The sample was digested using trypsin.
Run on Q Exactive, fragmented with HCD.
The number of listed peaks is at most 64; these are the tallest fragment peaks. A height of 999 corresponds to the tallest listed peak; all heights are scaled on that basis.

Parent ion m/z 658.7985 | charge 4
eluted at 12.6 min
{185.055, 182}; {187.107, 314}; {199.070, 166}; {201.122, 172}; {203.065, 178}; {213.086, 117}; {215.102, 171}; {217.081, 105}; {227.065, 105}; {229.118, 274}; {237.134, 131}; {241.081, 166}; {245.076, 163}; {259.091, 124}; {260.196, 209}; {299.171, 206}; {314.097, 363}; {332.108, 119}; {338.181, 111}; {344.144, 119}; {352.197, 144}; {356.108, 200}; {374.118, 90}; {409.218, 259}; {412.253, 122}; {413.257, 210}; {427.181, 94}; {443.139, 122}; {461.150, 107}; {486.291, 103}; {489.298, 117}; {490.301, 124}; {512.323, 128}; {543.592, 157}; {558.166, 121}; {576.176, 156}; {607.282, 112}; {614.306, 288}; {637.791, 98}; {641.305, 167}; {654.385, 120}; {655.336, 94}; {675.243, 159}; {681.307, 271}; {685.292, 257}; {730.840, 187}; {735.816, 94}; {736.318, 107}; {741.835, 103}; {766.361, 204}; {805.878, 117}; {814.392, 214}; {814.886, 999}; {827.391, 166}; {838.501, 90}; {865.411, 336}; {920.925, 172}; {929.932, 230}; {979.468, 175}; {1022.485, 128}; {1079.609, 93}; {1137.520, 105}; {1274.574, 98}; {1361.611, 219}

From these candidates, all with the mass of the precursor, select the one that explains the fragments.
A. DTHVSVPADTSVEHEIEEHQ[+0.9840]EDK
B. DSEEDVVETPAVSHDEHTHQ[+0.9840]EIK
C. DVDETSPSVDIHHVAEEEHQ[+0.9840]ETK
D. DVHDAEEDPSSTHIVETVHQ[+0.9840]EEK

Option B.

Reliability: probable, 95%
Peak identities:
814.886 y14++
314.097 b3-H2O+
865.411 y15++
187.107 internal VS
229.118 internal VE
681.307 y11++
929.932 y16++
1361.611 y11+
260.196 y2+
766.361 y13++
356.108 internal EED-H2O
730.840 y12++
185.055 b2-H2O+
203.065 b2+
979.468 y17++
201.122 internal VE-CO
920.925 y16-H2O++
215.102 internal DV
241.081 internal EE-H2O
199.070 internal SE-H2O
245.076 internal ED
675.243 b6+
543.592 y14+++
576.176 b5+
1022.485 y8+
259.091 internal EE
443.139 b4-H2O+
558.166 b5-H2O+
344.144 internal EDV
332.108 b3+
805.878 y14-H2O++
607.282 internal PAVSHD
461.150 b4+
1137.520 y9+
217.081 internal SE
227.065 internal ED-H2O
1274.574 y10+
637.791 y10++
655.336 y5+
374.118 internal EED